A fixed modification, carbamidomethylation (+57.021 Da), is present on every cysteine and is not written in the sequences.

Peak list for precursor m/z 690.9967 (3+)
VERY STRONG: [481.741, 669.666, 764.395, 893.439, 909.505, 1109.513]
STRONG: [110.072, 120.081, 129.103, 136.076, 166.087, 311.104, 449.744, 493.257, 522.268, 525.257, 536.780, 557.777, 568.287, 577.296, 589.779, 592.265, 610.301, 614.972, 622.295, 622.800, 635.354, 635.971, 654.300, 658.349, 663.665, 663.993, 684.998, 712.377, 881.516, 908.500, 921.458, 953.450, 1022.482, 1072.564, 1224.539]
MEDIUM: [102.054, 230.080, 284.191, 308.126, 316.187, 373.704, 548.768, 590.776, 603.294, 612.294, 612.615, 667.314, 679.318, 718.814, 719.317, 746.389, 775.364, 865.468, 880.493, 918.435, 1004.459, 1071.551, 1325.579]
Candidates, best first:
1. ARKM(+15.99)KDTDSEEEIREAF (confidence 99%)
Chemical formula: C85H139N25O33S | Monoisotopic mass: 2069.9688 Da | Intensity explained: 47% | Bond coverage: 11 of 16 | Protein: Calmodulin-1 (CALM1, P0DP23) | Residues: 74-90 | Taxon: Homo sapiens | Observed mass: 2069.968 Da | Peptide ends: one end was not made by the enzyme
Interpreted peaks: 102.054 immonium E; 120.081 immonium F; 166.087 y1; 316.187 b5^2; 373.704 b6^2; 481.741 b8^2; 522.268 y4; 525.257 b9^2; 589.779 b10^2; 635.354 y5; 654.300 b11^2; 667.314 y16^3; 669.666 precursor-CH4SO^3; 684.998 precursor-H2O^3; 718.814 b12^2; 719.317 b12^2 13C; 764.395 y6; 775.364 b13^2; 893.439 y7; 953.450 b16^2; 1022.482 y8; 1109.513 y9; 1224.539 y10; 1325.579 y11

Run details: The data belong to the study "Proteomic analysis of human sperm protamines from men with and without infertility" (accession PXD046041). This sample is of Homo sapiens origin. Experimental condition: material: sperm; extract: acid-extracted protamines, gel bands of protamine 1 and 2. Protease: chymotrypsin. Mass spectrometer used: Orbitrap Fusion Lumos.